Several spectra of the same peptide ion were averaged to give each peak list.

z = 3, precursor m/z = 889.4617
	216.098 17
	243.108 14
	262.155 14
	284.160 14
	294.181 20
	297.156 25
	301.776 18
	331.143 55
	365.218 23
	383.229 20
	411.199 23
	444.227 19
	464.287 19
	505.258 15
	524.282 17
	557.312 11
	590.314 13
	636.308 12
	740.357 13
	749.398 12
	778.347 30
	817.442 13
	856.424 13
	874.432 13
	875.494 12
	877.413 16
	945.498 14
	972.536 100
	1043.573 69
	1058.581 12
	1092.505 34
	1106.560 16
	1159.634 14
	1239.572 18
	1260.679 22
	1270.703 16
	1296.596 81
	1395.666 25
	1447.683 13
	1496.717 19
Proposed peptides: {"MAQILDTTPQ[Deamidated]PAQNIAPSAVIDATAK": "40%", "MAQILDTTPQPAQ[Deamidated]NIAPSAVIDATAK": "40%", "MAQILDTTPQPAQN[Deamidated]IAPSAVIDATAK": "10%"}
Protein: UDP-3-O-(3-hydroxymyristoyl)glucosamine N-acyltransferase (lpxD, P21645)
Position in protein: 86-111
Protein's organism: Escherichia coli
Explained peaks for the leading candidate:
- y5, 505.258
- y10, 972.536
- y11, 1043.573
- y13, 1270.703
- b3, 331.143
- b4, 444.227
- b5, 557.312
- b8, 874.432
- b8-H2O, 856.424
- internal PAQ, 297.156
- internal PAQN, 411.199
- internal PAQNI, 524.282

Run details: The biological material was derived from Escherichia coli. Frag. method: HCD.